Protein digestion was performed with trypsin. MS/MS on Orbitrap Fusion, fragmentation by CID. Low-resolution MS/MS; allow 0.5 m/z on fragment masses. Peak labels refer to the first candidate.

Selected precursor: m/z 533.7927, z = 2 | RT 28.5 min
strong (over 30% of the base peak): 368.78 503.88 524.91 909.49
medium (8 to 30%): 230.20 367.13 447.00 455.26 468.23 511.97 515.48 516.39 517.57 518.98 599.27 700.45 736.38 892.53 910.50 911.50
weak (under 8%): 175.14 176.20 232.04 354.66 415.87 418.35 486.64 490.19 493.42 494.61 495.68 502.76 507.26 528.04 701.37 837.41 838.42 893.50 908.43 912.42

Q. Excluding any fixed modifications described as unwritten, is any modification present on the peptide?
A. Yes, the following: a TMT 6/10/11-plex tag on the N-terminus.

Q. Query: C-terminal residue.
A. Arginine, i.e. R.

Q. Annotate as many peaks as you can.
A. 175.14 [y1], 232.04 [y2], 700.45 [y6], 367.13 [b1], 736.38 [b4], 368.78 [b4(2+)], 892.53 [b6], 447.00 [b6(2+)], 468.23 [b2 or y4], 599.27 [b3 or y5], 524.91 [precursor-18(2+)], 701.37 [y6 13C], 893.50 [b6 13C]

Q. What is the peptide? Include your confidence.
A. [TMT6plex]-HTMHVGR - confident, 99%